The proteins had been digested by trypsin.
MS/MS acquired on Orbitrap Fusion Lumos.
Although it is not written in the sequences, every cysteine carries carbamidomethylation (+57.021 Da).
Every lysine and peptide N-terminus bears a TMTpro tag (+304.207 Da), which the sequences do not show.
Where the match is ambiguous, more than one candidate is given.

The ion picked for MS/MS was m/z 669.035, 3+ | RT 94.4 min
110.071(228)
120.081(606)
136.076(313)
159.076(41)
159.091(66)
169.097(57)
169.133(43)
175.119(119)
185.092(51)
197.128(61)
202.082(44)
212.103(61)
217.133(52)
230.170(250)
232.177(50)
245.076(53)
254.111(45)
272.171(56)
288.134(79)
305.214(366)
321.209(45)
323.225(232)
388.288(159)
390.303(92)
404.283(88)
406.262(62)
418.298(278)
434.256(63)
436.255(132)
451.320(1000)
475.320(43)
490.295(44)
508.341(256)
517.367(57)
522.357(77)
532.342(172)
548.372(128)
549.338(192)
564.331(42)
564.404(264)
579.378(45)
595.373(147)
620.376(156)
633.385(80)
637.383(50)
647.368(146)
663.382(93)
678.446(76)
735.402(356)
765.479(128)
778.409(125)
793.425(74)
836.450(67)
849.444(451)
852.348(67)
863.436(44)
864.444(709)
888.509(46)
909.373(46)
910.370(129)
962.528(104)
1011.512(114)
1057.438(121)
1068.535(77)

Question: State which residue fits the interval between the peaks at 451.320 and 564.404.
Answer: The match is leucine or isoleucine (L/I): gap 113.084, residue mass 113.084.

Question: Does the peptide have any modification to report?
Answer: No reportable modification.

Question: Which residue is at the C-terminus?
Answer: Lysine (K)

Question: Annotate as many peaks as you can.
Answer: 451.320 (y1 +K) | 564.404 (y2 +I) | 678.446 (y3 +N) | 765.479 (y4 +S) | 436.255 (b1 +M) | 549.338 (b2 +L) | 620.376 (b3 +A) | 735.402 (b4 +D) | 864.444 (b5 +E) | 1011.512 (b6 +F) | 1068.535 (b7 +G) | 836.450 (a5) | 159.076 (GT internal) | 202.082 (SN internal) | 245.076 (DE internal) | 120.081 (imm. F) | 305.214 (intact tag)

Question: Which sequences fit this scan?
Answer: MLADEFGTASNIK
Chance of being right: 0.99
Also possible: -

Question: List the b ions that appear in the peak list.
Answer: b1, b2, b3, b4, b5, b6 and b7.